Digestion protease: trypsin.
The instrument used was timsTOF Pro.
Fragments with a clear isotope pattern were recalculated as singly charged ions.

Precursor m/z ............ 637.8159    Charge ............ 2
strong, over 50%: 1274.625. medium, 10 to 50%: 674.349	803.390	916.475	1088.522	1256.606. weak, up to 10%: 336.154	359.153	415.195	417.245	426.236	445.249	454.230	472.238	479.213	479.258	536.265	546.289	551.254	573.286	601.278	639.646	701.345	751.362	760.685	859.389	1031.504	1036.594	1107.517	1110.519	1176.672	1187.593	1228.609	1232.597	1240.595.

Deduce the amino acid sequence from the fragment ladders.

The neutral mass calculated from the precursor m/z 637.8159 and charge 2+ is 1273.617 Da.

y series, reading in from the C-terminus, initial value water plus a proton (19.018):
y 417.245: +398.227 = a gap that this step does not resolve
y 546.289: +129.044 = E
y 674.349: +128.060 = Q
y 803.390: +129.041 = E
y 916.475: +113.085 = L/I
y 1031.504: +115.029 = D
y 1088.522: +57.018 = G
y 1187.593: +99.071 = V
Mass difference, last y ion to MH+: 87.03 = S

b series, N-terminal end first, starting from the mass of a proton (1.007):
b 359.153: +358.146 = a gap that this step does not resolve
b 472.238: +113.085 = L/I
b 601.278: +129.040 = E

These steps get as far as SVGDLEQE<398.227>, leaving the gaps open. Leu and Ile weigh the same, so both are written L.

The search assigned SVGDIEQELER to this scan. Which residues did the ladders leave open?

398.227: LER, 398.228 by calculation
Total: 1273.615 Da calculated, 1273.617 Da from the precursor.

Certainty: 99%
Interpreted peaks:
359.153	b4
417.245	y3
454.230	b5-H2O
472.238	b5
546.289	y4
573.286	a6
601.278	b6
674.349	y5
803.390	y6
916.475	y7
1031.504	y8
1088.522	y9
1187.593	y10
1274.625	prec